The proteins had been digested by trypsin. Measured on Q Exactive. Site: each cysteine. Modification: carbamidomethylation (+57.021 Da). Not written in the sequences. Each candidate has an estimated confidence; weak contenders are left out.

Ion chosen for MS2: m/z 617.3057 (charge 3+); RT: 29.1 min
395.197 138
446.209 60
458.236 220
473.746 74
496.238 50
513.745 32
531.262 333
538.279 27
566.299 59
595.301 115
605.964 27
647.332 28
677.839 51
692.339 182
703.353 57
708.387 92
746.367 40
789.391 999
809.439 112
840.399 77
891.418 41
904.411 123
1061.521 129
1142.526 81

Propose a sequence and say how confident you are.
GLGMHVITHDPYAPADR [99%]

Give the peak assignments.
y7^2+ = 395.197, y4 = 458.236, b9^2+ = 473.746, b5 = 496.238, b10^2+ = 531.262, b6 = 595.301, y12^2+ = 677.839, y6 = 692.339, b7 = 708.387, y13^2+ = 746.367, y7 = 789.391, b8 = 809.439, y15^2+ = 840.399, y8 = 904.411, b10 = 1061.521, y10 = 1142.526

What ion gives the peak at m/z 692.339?
m/z 692.339, ion y6, the last 6 residues (YAPADR), charge 1+.